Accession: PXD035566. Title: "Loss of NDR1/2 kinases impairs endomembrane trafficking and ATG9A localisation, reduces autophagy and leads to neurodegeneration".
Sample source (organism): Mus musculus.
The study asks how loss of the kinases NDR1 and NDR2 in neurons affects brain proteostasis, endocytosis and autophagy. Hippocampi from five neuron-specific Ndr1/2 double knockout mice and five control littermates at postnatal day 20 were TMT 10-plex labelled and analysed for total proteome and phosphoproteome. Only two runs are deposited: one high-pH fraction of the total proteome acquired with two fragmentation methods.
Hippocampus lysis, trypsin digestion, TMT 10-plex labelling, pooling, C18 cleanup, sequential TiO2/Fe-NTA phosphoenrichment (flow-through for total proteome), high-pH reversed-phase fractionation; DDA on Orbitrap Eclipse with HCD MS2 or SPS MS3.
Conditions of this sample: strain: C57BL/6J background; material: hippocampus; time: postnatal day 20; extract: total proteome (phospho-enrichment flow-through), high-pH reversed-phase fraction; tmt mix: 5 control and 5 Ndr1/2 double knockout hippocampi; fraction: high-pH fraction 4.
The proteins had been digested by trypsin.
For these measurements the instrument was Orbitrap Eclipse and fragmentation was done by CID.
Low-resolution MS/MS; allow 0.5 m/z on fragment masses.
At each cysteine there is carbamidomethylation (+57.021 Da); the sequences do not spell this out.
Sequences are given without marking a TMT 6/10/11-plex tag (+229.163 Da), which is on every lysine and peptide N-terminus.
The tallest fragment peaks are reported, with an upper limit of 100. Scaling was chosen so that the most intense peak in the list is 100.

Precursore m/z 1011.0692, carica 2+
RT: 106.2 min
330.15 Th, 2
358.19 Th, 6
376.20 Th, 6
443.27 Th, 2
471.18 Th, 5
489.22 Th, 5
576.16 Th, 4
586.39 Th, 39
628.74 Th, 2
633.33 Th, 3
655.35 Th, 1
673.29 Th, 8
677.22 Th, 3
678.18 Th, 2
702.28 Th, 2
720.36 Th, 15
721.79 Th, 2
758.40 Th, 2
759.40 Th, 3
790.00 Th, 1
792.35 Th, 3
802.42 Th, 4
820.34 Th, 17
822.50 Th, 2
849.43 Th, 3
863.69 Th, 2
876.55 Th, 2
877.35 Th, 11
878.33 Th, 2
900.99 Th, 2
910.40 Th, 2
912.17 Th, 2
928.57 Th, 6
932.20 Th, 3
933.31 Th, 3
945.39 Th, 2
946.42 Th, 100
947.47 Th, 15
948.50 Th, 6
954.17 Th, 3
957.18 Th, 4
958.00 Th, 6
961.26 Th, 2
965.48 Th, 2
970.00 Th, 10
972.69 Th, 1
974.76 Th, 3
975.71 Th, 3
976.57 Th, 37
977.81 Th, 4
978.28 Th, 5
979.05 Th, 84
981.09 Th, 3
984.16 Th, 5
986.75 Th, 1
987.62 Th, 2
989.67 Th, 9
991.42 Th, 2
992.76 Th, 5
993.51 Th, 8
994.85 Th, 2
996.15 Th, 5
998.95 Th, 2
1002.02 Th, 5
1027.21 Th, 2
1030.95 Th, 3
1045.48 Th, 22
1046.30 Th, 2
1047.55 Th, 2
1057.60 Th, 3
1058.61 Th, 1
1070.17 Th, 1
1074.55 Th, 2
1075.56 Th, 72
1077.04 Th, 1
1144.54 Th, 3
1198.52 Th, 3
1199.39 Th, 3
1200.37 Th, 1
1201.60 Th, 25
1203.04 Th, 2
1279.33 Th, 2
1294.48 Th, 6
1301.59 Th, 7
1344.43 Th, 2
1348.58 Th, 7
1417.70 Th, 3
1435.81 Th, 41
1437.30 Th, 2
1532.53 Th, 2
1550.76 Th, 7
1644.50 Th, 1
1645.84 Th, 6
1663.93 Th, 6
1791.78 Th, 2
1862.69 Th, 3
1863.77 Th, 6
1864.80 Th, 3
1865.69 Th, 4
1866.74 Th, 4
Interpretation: QIDSFGVVPESGSLK
ID confidence: confident
Modifications: only the fixed ones | Theoretical neutral mass: 2020.1247 Da | Mass error: -0.4 ppm | Bond coverage: 12 of 14 | Protein: Rab11 family-interacting protein 2 (Rab11fip2, G3XA57) | Location: 255-269 | Order not shown by the fragments: P9-E10, G12-S13
Marked peaks: 376.20 [y1], 489.22 [y2], 633.33 [y4], 720.36 [y5], 946.42 [y7], 1045.48 [y8], 1201.60 [y10], 1435.81 [y12], 1550.76 [y13], 1663.93 [y14], 586.39 [b3], 673.29 [b4], 820.34 [b5], 877.35 [b6], 976.57 [b7], 1075.56 [b8], 1301.59 [b10], 928.57 [y7-H2O], 802.42 [b5-H2O], 1057.60 [b8-H2O], 330.15 [a1], 443.27 [a2], 792.35 [a5], 1002.02 [prec-H2O++], 878.33 [b6 isotope], 947.47 [y7 isotope], 1046.30 [y8 isotope], 1058.61 [b8-H2O isotope]